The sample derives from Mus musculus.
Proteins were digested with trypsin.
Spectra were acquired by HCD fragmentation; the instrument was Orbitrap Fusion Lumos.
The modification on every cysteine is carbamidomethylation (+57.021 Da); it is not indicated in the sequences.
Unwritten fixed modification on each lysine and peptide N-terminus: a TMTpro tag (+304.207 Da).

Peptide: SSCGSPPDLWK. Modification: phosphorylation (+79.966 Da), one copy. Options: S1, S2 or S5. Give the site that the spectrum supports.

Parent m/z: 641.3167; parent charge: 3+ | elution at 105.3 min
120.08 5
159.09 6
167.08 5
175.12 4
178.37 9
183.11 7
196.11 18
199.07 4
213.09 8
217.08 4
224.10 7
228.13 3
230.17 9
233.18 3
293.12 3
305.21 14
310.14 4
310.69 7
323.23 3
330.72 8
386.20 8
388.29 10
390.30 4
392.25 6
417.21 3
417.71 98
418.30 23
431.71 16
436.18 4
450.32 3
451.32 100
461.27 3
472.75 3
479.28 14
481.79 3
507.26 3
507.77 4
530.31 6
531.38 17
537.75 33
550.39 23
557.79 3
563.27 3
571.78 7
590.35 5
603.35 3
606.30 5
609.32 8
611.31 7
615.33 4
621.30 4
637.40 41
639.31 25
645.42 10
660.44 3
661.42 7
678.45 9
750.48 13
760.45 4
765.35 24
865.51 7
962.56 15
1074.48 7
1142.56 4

b2 at 479.28 and b3 at 639.31 can be matched with the modification on S5, but not with it on S2. Supporting ion data: b1 at 392.25, b2 at 479.28 and b3 at 639.31. Fit: S5, not S1. S5 is the modified position, so the peptide reads SSCGS[Phospho]PPDLWK.

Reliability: 0.99
Ion assignments:
159.09  imm W
305.21  cleaved tag
310.14  internal PPD
310.69  y2-NH3^2
392.25  b1
451.32  y1
461.27  b2-H2O
479.28  b2
481.79  y5^2
530.31  y6^2
611.31  a3
621.30  b3-H2O
637.40  y2
639.31  b3
750.48  y3
765.35  b5-H3PO4
865.51  y4
962.56  y5
1074.48  b8-H3PO4